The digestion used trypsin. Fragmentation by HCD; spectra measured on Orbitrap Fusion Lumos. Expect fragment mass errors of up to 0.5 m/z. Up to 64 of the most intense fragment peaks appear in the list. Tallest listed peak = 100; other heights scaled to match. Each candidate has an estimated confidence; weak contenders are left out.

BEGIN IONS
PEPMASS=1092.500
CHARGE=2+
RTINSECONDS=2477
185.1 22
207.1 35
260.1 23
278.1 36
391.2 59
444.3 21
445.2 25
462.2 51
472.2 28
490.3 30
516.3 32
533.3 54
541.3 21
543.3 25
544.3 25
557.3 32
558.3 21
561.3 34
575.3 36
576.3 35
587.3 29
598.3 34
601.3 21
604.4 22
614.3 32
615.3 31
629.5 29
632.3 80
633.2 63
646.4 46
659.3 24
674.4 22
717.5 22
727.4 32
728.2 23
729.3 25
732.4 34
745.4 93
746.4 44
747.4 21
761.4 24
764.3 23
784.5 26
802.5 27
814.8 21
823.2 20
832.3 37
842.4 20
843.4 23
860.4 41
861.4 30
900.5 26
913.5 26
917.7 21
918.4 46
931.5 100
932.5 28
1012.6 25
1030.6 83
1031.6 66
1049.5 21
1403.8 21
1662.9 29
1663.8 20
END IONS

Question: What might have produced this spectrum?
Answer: AVGFDAALGEVSTGQSDGMIAGM
Reliability: very high

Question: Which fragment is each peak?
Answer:
207.1 y2 +GM
278.1 y3 +A
391.2 y4 +I
490.3 b5
561.3 b6 +A
632.3 b7 +A
745.4 b8 +L
802.5 b9 +G
931.5 b10 +E
1030.6 b11 +V
1403.8 b15
1662.9 b18 +SDG
260.1 y3-H2O
764.3 y8-NH3
1049.5 y11-H2O
472.2 b5-H2O
543.3 b6-H2O
544.3 b6-NH3
614.3 b7-H2O
727.4 b8-H2O
784.5 b9-H2O
913.5 b10-H2O
1012.6 b11-H2O
462.2 a5
533.3 a6
604.4 a7
717.5 a8
746.4 b8 iso1
932.5 b10 iso1
1031.6 b11 iso1
1663.8 b18 iso1

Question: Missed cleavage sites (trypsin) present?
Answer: No missed cleavages.

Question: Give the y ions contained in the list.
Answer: y2, y3 and y4.